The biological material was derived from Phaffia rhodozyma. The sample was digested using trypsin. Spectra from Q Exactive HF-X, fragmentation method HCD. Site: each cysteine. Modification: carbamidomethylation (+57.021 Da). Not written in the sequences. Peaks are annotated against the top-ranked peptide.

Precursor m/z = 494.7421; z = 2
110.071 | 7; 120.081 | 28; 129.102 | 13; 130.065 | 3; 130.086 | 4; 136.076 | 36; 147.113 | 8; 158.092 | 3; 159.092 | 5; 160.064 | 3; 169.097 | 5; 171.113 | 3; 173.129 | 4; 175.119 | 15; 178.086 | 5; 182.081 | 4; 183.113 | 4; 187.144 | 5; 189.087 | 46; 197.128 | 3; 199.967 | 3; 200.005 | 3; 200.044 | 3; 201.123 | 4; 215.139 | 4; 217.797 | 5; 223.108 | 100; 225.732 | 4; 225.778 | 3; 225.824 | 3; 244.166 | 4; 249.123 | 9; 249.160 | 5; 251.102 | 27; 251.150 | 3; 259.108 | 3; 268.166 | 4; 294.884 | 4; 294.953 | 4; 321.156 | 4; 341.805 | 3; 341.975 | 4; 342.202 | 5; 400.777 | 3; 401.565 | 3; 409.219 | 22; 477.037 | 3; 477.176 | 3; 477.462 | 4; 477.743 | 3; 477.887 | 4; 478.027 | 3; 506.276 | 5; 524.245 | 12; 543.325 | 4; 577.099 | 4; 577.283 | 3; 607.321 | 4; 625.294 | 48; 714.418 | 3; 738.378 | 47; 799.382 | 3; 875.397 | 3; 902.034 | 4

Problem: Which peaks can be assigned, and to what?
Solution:
175.12	y1+
409.22	y3+
524.25	y4+
625.29	y5+
738.38	y6+
251.10	b2+
158.09	y1-NH3+
321.16	y2-NH3+
223.11	a2+
187.14	internal IT-CO
197.13	internal IT-H2O
215.14	internal IT
136.08	Imm-Y

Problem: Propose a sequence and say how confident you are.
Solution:
#1 SYITDAYR 98%

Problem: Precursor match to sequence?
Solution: The expected m/z is 494.7404, making the error +3.5 ppm.

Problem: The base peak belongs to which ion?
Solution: mz=223.108; ion=a2+; description=the first 2 residues (SY), charge 1+, minus CO

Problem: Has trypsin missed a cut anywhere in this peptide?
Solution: There are none.